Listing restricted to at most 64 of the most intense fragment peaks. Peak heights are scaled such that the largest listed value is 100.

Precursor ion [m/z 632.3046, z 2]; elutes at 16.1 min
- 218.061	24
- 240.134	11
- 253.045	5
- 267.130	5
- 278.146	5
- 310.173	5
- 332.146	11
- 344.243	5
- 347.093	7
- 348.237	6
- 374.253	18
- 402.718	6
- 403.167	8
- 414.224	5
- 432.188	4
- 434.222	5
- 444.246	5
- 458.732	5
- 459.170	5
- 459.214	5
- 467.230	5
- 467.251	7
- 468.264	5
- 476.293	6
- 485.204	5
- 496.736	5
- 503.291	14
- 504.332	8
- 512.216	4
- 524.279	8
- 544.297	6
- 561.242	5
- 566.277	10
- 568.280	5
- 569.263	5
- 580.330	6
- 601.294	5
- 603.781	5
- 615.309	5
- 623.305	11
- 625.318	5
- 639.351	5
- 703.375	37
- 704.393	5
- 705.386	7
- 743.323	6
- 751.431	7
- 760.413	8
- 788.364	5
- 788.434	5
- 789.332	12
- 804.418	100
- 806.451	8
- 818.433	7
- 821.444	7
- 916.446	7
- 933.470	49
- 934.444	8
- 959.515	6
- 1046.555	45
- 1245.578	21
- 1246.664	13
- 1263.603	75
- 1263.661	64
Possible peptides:
1. GC[Carbamidomethyl]LETAEEAKR (prob. 0.99)
Molecular formula: C50H86N16O20S
Precursor error: +1.7 ppm
Backbone bonds with an ion: 7 of 10
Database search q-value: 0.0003
Species: Mus musculus
Neutral mass: 1262.595 Da
Residues whose order the peaks leave open: A6-E7, A9-R11
Fragment assignments:
m/z 374.253: y(3)
m/z 503.291: y(4)
m/z 703.375: y(6)
m/z 804.418: y(7)
m/z 402.718: y(7) 2+
m/z 933.470: y(8)
m/z 467.230: y(8) 2+
m/z 1046.555: y(9)
m/z 603.781: y(10) 2+
m/z 218.061: b(2)
m/z 561.242: b(5)
m/z 615.309: y(5)-NH3
m/z 916.446: y(8)-NH3
m/z 623.305: parent-H2O 2+
m/z 1263.603: parent
m/z 403.167: C[Carbamidomethyl]LE internal

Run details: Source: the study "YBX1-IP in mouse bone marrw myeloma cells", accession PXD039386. Source species: Mus musculus. Sample details: material: bone marrow myeloma cells; treatment: immunoprecipitation with anti-YBX1 antibody; extract: YBX1 immunoprecipitate, in-gel trypsin digest. Cleavage enzyme: trypsin. Instrument: Q Exactive HF, CID.